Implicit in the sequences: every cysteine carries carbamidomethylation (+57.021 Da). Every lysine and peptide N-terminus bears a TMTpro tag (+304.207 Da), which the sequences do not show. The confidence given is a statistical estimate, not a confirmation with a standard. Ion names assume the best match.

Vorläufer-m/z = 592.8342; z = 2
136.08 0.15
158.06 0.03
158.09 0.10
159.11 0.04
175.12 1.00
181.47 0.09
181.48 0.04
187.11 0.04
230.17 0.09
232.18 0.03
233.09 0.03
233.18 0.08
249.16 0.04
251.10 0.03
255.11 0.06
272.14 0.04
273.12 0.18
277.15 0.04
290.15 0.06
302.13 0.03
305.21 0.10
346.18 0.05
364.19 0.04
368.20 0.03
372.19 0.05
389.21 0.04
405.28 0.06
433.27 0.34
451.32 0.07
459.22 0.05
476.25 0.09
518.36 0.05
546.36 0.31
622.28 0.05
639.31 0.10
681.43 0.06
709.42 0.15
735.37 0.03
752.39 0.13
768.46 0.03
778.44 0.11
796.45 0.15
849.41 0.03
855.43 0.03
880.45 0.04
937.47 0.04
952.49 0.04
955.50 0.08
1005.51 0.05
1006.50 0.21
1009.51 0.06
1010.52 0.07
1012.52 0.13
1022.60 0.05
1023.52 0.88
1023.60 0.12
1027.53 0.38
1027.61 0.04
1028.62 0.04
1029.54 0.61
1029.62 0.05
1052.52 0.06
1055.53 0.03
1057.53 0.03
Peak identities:
175.12 → y1 +R
290.15 → y2 +D
389.21 → y3 +V
476.25 → y4 +S
639.31 → y5 +Y
752.39 → y6 +L
433.27 → b1 +Q
546.36 → b2 +L
709.42 → b3 +Y
796.45 → b4 +S
158.09 → y1-17
272.14 → y2-18
273.12 → y2-17
372.19 → y3-17
459.22 → y4-17
622.28 → y5-17
735.37 → y6-17
778.44 → b4-18
405.28 → a1
518.36 → a2
681.43 → a3
768.46 → a4
159.11 → internal SV-28
187.11 → internal SV
233.09 → internal YS-18
249.16 → internal LY-28
251.10 → internal YS
277.15 → internal LY
302.13 → internal SVD
346.18 → internal LYS-18
364.19 → internal LYS
136.08 → immonium Y
305.21 → tag ion
Leading candidate: QLYSVDR, 0.99
Error: +1.4 ppm; Intensity explained: 51%; Backbone bonds with an ion: 6 of 6; Neutral mass: 1183.654 Da

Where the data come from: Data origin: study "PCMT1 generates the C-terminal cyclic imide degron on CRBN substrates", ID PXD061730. The study covers Homo sapiens and Mus musculus. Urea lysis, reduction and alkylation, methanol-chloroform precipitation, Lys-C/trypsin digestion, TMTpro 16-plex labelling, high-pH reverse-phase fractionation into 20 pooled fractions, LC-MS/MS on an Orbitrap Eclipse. Sample details: run type: fraction series; material: hippocampus; tmt channels: wild type and Crbn knockout mice (4 each); fraction: 4. Digestion enzyme: trypsin. Peptides were fragmented with HCD and the spectra were recorded on Orbitrap Eclipse.